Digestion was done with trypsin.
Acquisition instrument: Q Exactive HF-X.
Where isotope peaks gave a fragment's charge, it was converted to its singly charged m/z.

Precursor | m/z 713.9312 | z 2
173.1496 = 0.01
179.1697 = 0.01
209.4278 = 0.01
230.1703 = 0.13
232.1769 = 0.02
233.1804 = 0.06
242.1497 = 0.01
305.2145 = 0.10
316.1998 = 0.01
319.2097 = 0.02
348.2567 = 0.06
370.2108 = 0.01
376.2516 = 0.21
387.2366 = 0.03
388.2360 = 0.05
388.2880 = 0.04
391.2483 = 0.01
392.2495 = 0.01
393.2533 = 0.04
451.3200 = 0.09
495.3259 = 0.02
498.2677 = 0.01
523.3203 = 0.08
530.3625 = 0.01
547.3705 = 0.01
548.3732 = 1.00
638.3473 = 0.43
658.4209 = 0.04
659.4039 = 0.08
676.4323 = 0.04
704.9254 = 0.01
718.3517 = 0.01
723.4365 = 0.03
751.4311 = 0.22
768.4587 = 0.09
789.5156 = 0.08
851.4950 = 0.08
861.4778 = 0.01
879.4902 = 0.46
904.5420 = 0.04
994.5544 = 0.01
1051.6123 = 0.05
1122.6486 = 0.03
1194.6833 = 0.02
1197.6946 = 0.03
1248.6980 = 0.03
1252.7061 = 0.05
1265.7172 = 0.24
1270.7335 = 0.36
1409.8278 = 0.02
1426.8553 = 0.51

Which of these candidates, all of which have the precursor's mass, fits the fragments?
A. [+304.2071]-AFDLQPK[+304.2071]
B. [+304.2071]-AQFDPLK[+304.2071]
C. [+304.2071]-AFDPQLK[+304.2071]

Option A. Series b and y, matched ions: 11 for A, 3 for B and 7 for C.

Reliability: 0.99
What each peak is: [(548.3732, "y2"), (1426.8553, "prec"), (879.4902, "b5"), (638.3473, "b3"), (751.4311, "b4"), (376.2516, "b1"), (305.2145, "intact tag"), (451.3200, "y1"), (789.5156, "y4"), (851.4950, "a5"), (659.4039, "y3-NH3"), (523.3203, "b2"), (348.2567, "a1"), (1051.6123, "y6"), (676.4323, "y3"), (658.4209, "y3-H2O"), (904.5420, "y5"), (723.4365, "a4"), (495.3259, "a2"), (704.9254, "prec-H2O++"), (861.4778, "b5-H2O"), (242.1497, "int. LQ"), (530.3625, "y2-H2O")]